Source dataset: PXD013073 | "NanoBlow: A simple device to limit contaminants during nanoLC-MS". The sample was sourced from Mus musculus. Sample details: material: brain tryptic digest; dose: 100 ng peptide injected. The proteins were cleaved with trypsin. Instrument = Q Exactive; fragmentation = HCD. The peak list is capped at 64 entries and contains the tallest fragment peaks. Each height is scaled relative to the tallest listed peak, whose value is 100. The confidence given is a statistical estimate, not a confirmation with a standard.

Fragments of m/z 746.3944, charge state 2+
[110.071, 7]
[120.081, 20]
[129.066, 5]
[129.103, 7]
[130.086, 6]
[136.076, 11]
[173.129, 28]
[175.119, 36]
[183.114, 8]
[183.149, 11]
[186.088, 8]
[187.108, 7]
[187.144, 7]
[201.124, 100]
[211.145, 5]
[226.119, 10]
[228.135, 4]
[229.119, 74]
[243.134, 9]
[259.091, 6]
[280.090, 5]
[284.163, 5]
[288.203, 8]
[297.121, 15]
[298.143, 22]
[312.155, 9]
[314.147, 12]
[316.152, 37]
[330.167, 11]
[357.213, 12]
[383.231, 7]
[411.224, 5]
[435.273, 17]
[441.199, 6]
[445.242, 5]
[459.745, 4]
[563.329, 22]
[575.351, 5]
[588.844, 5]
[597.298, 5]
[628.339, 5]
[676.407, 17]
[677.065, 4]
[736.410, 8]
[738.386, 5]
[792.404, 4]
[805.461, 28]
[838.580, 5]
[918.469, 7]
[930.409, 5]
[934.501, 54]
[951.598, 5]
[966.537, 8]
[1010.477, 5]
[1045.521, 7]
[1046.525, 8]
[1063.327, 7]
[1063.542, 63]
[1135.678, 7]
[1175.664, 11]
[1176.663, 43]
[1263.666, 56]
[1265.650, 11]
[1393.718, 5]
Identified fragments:
ion	m/z
immonium F	120.081
y1	175.119
a2	201.124
b2	229.119
internal-LE	243.134
internal-EE	259.091
y2	288.203
b3-H2O	298.143
internal-ESL-H2O	312.155
b3	316.152
internal-ESL	330.167
b4-H2O	411.224
y3	435.273
y4	563.329
y5	676.407
y6	805.461
y7	934.501
y8-H2O	1045.521
y8-NH3	1046.525
y8	1063.542
y10	1263.666
Top hit: VESLEEEIQFLR (99%)
Modifications: none | Chemical formula: C66H106N16O23 | Calculated monoisotopic mass: 1490.7617 Da | Precursor mass error: +8.4 ppm | Intensity explained: 63% | Bond coverage: 10 of 11 | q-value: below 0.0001 | From protein: Glial fibrillary acidic protein (Gfap, P03995) | Protein positions: 187-198 | Species: Mus musculus | Measured neutral mass: 1490.774 Da | Order not shown by the fragments: V1-E2